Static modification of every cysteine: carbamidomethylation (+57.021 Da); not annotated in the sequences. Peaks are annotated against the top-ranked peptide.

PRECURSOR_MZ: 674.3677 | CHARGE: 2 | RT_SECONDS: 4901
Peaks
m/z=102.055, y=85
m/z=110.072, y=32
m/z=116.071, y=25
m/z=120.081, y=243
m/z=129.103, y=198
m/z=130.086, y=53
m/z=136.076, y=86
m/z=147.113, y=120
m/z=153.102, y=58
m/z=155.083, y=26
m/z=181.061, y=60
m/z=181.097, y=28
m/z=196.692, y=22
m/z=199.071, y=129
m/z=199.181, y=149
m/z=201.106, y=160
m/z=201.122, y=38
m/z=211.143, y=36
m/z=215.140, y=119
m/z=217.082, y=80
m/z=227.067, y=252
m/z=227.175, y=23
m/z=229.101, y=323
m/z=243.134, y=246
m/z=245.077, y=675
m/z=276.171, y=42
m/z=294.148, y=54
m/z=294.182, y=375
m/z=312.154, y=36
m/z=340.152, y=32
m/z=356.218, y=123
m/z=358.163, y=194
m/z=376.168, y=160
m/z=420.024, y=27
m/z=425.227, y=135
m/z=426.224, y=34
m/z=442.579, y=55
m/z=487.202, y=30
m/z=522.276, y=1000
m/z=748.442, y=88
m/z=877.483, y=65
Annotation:
147.113 → y1
294.182 → y2
425.227 → y3
522.276 → y4
748.442 → y6
877.483 → y7
245.077 → b2
358.163 → b3
129.103 → y1-H2O
130.086 → y1-NH3
276.171 → y2-H2O
227.067 → b2-H2O
340.152 → b3-H2O
102.055 → a1
217.082 → a2
199.181 → int(LI-CO)
201.106 → int(PM-CO)
211.143 → int(LP)
215.140 → int(IE-CO)
227.175 → int(LI)
229.101 → int(PM)
243.134 → int(IE)
356.218 → int(LIE)
376.168 → int(PMF)
120.081 → immonium F
Sequences that fit:
1) EDLIELLPMFK 99%
Molecular formula: C63H102N12O18S
Precursor mass error: +3.9 ppm
Matched intensity: 87%
Bond coverage: 8 of 10
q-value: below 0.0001
Observed mass: 1346.721 Da
Order not shown by the fragments: E1-D2

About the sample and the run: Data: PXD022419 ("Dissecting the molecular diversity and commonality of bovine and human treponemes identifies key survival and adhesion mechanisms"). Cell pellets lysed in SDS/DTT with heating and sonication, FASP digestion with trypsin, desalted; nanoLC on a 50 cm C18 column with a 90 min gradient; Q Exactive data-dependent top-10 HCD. Sample conditions: material: cell pellet. The proteins had been digested by trypsin. Which instrument? Q Exactive.